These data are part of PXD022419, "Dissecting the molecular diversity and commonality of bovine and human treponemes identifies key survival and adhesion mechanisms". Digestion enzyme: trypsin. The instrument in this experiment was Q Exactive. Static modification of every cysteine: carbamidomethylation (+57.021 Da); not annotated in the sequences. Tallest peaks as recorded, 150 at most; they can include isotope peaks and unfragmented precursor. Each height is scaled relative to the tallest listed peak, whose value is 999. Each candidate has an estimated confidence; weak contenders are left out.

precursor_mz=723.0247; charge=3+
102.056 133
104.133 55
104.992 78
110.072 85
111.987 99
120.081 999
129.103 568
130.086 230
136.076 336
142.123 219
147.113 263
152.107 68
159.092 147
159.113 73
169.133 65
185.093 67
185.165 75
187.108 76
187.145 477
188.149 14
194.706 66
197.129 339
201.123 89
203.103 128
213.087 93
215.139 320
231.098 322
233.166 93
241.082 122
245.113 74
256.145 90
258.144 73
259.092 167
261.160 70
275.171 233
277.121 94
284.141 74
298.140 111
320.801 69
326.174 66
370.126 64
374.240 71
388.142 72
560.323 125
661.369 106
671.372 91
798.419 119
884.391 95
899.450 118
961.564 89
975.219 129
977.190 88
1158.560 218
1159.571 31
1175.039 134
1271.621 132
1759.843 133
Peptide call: LTEEEFFLMQTHTWVGAK, high
Modifications: none
Chemical formula: C100H147N23O29S
Calculated monoisotopic mass: 2166.0456 Da
Bond coverage: 8 of 17
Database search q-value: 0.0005
Source protein: GAF domain/HD (TPE_2383, S5ZQC7)
Protein positions: 274-291
Observed mass: 2166.052 Da
Fragment ions: 147.113 is y1, 275.171 is y3, 374.240 is y4, 560.323 is y5, 661.369 is y6, 798.419 is y7, 1158.560 is y10, 215.139 is b2, 129.103 is y1-H2O, 130.086 is y1-NH3, 201.123 is y2-NH3, 258.144 is y3-NH3, 197.129 is b2-H2O, 326.174 is b3-H2O, 187.145 is a2, 203.103 is int. TE-CO, 213.087 is int. TE-H2O, 231.098 is int. TE, 233.166 is int. FL-CO, 241.082 is int. EE-H2O, 259.092 is int. EE, 261.160 is int. FL, 277.121 is int. EF, 102.056 is immonium E, 110.072 is immonium H, 120.081 is immonium F, 159.092 is immonium W, 188.149 is a2 isotope, 1159.571 is y10 isotope